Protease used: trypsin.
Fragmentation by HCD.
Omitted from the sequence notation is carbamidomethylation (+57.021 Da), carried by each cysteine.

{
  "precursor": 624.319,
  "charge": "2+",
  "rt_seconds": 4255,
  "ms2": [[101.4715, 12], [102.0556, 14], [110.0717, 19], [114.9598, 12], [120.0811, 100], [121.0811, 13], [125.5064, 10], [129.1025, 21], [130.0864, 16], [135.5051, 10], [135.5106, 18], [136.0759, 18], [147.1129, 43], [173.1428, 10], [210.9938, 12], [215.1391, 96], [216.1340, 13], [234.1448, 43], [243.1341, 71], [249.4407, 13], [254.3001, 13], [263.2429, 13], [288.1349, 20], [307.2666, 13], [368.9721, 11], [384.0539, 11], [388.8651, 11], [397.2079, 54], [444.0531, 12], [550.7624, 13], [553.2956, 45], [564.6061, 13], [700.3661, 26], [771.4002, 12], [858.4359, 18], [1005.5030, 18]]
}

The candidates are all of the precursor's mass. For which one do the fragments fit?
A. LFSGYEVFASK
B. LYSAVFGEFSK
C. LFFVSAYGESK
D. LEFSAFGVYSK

D fits best.

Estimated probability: 99%
Fragment matches:
* 102.0556 = immonium E
* 120.0811 = immonium F
* 129.1025 = y_1-H2O
* 130.0864 = y_1-NH3
* 136.0759 = immonium Y
* 147.1129 = y_1
* 215.1391 = a_2
* 216.1340 = y_2-H2O
* 234.1448 = y_2
* 243.1341 = b_2
* 397.2079 = y_3
* 553.2956 = y_5
* 700.3661 = y_6
* 771.4002 = y_7
* 858.4359 = y_8
* 1005.5030 = y_9